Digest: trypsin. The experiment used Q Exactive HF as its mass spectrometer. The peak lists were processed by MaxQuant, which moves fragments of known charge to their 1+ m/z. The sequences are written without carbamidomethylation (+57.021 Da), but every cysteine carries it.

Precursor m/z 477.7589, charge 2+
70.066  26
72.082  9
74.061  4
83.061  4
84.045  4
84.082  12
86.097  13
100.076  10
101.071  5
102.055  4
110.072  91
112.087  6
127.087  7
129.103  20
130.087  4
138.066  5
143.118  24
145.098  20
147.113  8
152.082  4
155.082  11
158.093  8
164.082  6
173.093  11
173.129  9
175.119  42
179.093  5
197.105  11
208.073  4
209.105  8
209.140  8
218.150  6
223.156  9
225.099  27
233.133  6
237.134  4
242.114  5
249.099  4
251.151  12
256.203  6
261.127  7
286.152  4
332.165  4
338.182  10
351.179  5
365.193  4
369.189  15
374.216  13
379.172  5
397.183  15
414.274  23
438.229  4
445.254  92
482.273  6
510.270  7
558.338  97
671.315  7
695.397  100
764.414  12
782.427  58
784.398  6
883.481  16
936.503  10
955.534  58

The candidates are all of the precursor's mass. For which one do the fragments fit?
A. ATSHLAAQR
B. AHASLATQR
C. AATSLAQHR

Selected: A, ATSHLAAQR. Looking at matched b and y ions, we get 10 for A, 3 for B and 2 for C.

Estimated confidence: 99%
Peaks accounted for:
* 74.061 = imm. T
* 84.045 = imm. Q-NH3
* 86.097 = imm. L/I
* 101.071 = imm. Q
* 110.072 = imm. H
* 112.087 = imm. R-NH3
* 145.098 = a2
* 155.082 = b2-H2O
* 158.093 = y1-NH3
* 173.093 = b2
* 175.119 = y1
* 197.105 = int. SH-CO
* 223.156 = int. HL-CO
* 225.099 = int. SH
* 242.114 = b3-H2O
* 251.151 = int. HL
* 286.152 = y2-NH3
* 338.182 = int. SHL
* 369.189 = a4
* 374.216 = y3
* 379.172 = b4-H2O
* 397.183 = b4
* 445.254 = y4
* 482.273 = a5
* 510.270 = b5
* 558.338 = y5
* 695.397 = y6
* 764.414 = y7-H2O
* 782.427 = y7
* 883.481 = y8